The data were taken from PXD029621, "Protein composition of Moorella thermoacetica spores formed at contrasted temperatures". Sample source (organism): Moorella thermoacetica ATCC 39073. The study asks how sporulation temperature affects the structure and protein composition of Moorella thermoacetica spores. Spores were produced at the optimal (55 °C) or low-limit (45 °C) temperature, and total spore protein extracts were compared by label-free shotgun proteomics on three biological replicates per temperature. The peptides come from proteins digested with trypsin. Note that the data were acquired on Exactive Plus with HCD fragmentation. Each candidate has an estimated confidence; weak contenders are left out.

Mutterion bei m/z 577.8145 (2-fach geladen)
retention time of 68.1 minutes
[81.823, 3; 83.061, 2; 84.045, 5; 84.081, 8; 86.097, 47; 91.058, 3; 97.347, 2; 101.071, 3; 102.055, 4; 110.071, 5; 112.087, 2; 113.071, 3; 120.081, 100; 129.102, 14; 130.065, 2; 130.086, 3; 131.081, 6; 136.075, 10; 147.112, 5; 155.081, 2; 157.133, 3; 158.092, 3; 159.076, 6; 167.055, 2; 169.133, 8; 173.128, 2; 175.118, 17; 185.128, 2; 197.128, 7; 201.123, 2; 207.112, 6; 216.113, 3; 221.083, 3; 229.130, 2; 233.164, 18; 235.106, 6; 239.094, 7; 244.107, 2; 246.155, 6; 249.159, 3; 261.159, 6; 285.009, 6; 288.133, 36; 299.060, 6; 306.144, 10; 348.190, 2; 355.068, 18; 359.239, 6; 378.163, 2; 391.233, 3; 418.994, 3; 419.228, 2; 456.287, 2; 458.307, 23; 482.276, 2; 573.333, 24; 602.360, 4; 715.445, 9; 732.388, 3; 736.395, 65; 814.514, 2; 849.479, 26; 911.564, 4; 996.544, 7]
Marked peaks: 86.10 L/I immonium; 112.09 R-NH3 immonium; 120.08 F immonium; 131.08 a2; 136.08 Y immonium; 157.13 internal-LA-CO; 158.09 y1-NH3; 159.08 b2; 175.12 y1; 185.13 internal-LA; 207.11 internal-SF-CO; 229.13 y2-NH3; 233.16 internal-FL-CO; 235.11 internal-SF; 246.16 y2; 261.16 internal-FL; 288.13 b3-H2O; 306.14 b3; 348.19 internal-SFL; 359.24 y3; 378.16 internal-YDV; 391.23 a4; 419.23 b4; 458.31 y4; 573.33 y5; 736.40 y6; 849.48 y7; 996.54 y8
Top hit: ASFLYDVLAR (0.99)
Elemental formula: C54H83N13O15 | Monoisotopic mass: 1153.6132 Da | Mass error: +1.1 ppm | Intensity explained: 73% | Cleavages seen: 8 of 9 | Stretches of unproven order: A1-S2